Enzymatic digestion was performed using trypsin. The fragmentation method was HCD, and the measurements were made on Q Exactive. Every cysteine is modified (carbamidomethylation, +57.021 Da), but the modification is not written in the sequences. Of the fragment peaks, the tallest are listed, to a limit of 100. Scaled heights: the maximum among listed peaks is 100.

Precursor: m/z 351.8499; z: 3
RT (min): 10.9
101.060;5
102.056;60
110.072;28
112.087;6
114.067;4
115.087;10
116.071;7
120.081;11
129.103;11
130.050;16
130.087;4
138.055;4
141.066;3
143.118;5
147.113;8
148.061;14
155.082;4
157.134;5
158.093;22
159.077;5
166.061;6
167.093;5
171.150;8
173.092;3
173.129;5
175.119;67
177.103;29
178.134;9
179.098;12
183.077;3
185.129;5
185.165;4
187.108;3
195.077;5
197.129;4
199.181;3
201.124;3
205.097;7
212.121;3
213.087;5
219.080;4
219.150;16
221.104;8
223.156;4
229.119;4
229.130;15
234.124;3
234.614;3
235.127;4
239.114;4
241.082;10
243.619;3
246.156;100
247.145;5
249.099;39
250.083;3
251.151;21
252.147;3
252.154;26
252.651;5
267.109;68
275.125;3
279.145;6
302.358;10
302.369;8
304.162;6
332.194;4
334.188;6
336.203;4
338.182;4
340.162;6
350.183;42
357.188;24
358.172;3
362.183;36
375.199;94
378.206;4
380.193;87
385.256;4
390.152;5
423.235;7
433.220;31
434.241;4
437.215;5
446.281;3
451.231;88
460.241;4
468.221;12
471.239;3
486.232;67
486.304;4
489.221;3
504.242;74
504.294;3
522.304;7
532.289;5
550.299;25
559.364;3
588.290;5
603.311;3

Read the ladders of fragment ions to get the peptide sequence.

In neutral form, the 3+ precursor at m/z 351.8499 has a mass of 1052.528 Da.

Start at 19.018 (water plus a proton) and follow the y series from the C-terminus:
y1 175.119: +156.101 = R
y2 246.156: +71.037 = A
y3 375.199: +129.043 = E
y4 504.242: +129.043 = E
y5 603.311: +99.069 = V
Intact peptide (MH+) less the final y ion: 450.22 = a gap, left open

Start at 1.007 (a proton) and follow the b series from the N-terminus:
b2 267.109: +266.102 = a gap, perhaps E + H
b3 380.193: +113.084 = L/I
b4 451.231: +71.038 = A
b5 550.299: +99.068 = V

These singly charged ions give only part of the sequence: [266.102 Da]LAVEEAR. Any L could be I.

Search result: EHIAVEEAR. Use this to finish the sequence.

EH accounts for the 266.102 gap (calc. 266.102).
Whole peptide: calculated 1052.525 Da, measured 1052.528.

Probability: 99%
Matched peaks:
m/z 102.056: a1
m/z 110.072: immonium H
m/z 112.087: immonium R-NH3
m/z 157.134: int IA-CO
m/z 158.093: y1-NH3
m/z 175.119: y1
m/z 179.098: y3-H2O^2
m/z 185.129: int IA
m/z 201.124: int VE-CO
m/z 223.156: int HI-CO
m/z 229.119: int VE
m/z 229.130: y2-NH3
m/z 239.114: a2
m/z 243.619: y4-H2O^2
m/z 246.156: y2
m/z 249.099: b2-H2O
m/z 251.151: int HI
m/z 267.109: b2
m/z 357.188: y3-H2O
m/z 358.172: y3-NH3
m/z 362.183: b3-H2O
m/z 375.199: y3
m/z 380.193: b3
m/z 423.235: a4
m/z 433.220: b4-H2O
m/z 451.231: b4
m/z 486.232: y4-H2O
m/z 504.242: y4
m/z 522.304: a5
m/z 532.289: b5-H2O
m/z 550.299: b5
m/z 603.311: y5